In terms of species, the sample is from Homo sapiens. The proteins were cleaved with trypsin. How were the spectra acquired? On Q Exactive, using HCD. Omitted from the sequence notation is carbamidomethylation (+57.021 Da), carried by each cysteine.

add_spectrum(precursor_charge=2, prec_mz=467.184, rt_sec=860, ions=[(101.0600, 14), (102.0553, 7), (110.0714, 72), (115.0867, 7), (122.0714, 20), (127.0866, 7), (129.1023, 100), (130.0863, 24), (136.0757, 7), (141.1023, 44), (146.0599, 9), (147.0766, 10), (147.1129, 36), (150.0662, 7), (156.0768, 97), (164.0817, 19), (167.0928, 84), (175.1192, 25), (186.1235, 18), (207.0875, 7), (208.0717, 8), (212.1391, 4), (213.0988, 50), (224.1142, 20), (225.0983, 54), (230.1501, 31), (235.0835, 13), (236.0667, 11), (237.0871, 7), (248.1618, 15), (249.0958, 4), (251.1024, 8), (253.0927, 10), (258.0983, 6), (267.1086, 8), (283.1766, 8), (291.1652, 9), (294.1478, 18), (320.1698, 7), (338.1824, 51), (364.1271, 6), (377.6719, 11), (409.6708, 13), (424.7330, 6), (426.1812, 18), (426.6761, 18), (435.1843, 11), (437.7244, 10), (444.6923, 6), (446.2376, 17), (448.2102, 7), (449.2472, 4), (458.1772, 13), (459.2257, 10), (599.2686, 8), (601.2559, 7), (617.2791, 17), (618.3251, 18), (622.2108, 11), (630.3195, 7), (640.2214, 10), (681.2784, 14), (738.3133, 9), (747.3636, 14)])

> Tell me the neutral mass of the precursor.
932.353 Da, where the mass equals 2 times (m/z − 1.00728).

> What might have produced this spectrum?
N(+0.98)HEEEM(+15.99)K
P(correct): 0.98

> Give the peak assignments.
{"immonium E": 102.0553, "immonium H": 110.0714, "y(1)-H2O": 129.1023, "y(1)-NH3": 130.0863, "y(1)": 147.1129, "a(2)": 225.0983, "y(2)-CH4SO": 230.1501, "b(2)-H2O": 235.0835, "b(2)-NH3": 236.0667, "b(2)": 253.0927, "y(2)": 294.1478, "b(3)-H2O": 364.1271, "y(6)-CH4SO++": 377.6719, "y(6)++": 409.6708, "parent-CH4SO++": 435.1843, "parent-H2O++": 458.1772, "y(5)-CH4SO": 617.2791, "b(5)-H2O": 622.2108, "b(5)": 640.2214, "y(5)": 681.2784}

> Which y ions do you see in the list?
y1, y2, y5 and y6.